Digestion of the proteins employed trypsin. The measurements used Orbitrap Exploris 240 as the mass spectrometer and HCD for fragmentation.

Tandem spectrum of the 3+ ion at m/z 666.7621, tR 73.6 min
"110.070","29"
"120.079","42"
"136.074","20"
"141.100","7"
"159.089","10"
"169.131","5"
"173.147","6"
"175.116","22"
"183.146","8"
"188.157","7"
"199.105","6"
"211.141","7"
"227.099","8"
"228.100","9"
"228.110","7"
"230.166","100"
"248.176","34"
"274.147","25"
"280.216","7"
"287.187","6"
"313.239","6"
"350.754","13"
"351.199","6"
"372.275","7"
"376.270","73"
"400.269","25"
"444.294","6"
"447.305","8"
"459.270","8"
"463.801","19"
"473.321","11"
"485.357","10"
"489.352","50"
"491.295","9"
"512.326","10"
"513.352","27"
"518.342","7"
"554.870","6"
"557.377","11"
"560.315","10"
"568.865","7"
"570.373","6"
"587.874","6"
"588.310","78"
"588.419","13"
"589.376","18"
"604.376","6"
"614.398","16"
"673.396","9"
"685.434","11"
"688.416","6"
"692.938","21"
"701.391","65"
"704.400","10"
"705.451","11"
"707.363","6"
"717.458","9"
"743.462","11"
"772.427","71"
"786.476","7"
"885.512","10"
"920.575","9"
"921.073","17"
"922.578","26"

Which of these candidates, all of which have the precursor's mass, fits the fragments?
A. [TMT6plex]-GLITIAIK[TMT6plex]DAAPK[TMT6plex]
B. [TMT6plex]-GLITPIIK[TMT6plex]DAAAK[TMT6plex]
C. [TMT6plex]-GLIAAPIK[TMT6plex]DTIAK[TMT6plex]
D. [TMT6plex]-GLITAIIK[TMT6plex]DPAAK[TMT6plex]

B = [TMT6plex]-GLITPIIK[TMT6plex]DAAAK[TMT6plex]. The b and y ion matches total 8 for A, 13 for B, 6 for C and 10 for D.

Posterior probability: 99%
Marked peaks: 376.270: y(1)+, 447.305: y(2)+, 518.342: y(3)+, 589.376: y(4)+, 704.400: y(5)+, 587.874: y(7)++, 692.938: y(9)++, 743.462: y(10)++, 287.187: b(1)+, 400.269: b(2)+, 513.352: b(3)+, 614.398: b(4)+, 705.451: b(9)++, 372.275: a(2)+, 485.357: a(3)+, 230.166: whole tag